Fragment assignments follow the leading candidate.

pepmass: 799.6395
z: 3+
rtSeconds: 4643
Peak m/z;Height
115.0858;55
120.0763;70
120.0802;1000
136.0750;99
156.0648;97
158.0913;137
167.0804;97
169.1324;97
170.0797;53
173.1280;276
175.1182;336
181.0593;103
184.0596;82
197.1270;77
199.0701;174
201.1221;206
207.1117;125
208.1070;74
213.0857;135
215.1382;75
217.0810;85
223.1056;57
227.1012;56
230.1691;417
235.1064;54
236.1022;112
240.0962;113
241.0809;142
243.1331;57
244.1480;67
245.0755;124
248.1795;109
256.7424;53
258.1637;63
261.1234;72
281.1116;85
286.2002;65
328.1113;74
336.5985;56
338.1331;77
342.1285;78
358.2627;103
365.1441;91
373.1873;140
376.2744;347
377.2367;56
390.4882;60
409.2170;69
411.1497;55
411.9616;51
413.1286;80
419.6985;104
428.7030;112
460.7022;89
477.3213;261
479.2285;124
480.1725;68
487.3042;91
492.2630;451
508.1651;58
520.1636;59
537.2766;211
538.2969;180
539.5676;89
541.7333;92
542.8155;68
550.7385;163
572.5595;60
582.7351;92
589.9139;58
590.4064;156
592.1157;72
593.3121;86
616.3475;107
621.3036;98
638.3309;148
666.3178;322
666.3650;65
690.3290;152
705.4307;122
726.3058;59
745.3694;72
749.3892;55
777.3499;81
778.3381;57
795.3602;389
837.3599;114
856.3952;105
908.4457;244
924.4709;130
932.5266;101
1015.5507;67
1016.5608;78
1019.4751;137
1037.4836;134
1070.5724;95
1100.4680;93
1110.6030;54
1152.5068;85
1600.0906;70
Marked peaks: y1 (175.1182), y3 (409.2170), y4 (537.2766), y5 (666.3178), y6 (795.3602), y7 (908.4457), y8 (1037.4836), y9 (1152.5068), b1 (377.2367), b2 (492.2630), b3 (621.3036), y1-NH3 (158.0913), y6-H2O (777.3499), y6-NH3 (778.3381), y8-H2O (1019.4751), b4-H3PO4 (690.3290), b5-H3PO4 (837.3599), a3 (593.3121), immonium F (120.0802), tag ion (230.1691)
Top hit: [TMT6plex]-FDES[Phospho]M[Oxidation]T[Phospho]EDEIEEQSFR
Estimated confidence: high, 99%
Mods: a TMT 6/10/11-plex tag on the N-terminus, phosphorylation on S4, oxidation on M5 and phosphorylation on T6; Theoretical neutral mass: 2395.9007 Da; Precursor error: -1.7 ppm; Share of listed intensity explained: 37%; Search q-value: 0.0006; Protein match: Centrosome-associated protein 350 (CEP350, Q5VT06); Position in protein: 1610-1625

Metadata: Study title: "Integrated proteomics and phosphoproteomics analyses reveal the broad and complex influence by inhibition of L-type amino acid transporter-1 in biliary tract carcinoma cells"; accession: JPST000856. The sample derives from Homo sapiens. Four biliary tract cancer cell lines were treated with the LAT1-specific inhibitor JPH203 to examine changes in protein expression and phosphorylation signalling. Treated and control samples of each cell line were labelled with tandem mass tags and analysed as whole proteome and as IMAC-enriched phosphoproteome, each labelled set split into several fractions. Digestion: trypsin. Acquisition was done on Q Exactive.